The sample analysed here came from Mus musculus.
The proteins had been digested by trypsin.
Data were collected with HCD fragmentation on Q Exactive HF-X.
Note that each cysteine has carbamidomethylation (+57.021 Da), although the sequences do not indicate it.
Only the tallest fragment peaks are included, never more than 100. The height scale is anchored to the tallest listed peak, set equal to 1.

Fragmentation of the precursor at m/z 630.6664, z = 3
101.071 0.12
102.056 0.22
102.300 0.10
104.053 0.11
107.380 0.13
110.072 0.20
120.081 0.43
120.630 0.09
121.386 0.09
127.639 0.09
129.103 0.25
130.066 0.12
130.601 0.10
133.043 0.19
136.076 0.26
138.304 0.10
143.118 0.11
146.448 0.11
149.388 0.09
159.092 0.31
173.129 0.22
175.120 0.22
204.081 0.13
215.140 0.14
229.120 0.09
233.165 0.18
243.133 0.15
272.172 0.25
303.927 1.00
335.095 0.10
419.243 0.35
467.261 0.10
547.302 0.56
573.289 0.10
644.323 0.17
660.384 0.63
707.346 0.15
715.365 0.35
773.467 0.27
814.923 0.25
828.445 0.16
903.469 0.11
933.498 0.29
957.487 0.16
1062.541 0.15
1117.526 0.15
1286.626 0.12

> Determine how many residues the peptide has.
The peptide has 16 residues.

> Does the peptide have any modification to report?
No reportable modification.

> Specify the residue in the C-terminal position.
Arginine, R.

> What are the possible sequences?
KSEDLAALECLLQFPR [99%]

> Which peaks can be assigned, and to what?
imm Q = 101.071, imm E = 102.056, imm F = 120.081, imm C(cam) = 133.043, y(1) = 175.120, int. LE-CO = 215.140, int. DL = 229.120, int. LE = 243.133, y(2) = 272.172, y(3) = 419.243, y(7)^2 = 467.261, y(4) = 547.302, b(5) = 573.289, b(6) = 644.323, y(5) = 660.384, b(7) = 715.365, y(6) = 773.467, b(8) = 828.445, y(7) = 933.498, b(9) = 957.487, y(8) = 1062.541, b(10) = 1117.526

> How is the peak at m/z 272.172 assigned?
m/z 272.172 is identified as y(2), representing the last 2 residues (PR), charge 1+.

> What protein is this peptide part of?
Interferon-induced protein with tetratricopeptide repeats 3 (Ifit3, Q64345), residues 374 to 389.

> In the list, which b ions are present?
b5, b6, b7, b8, b9 and b10.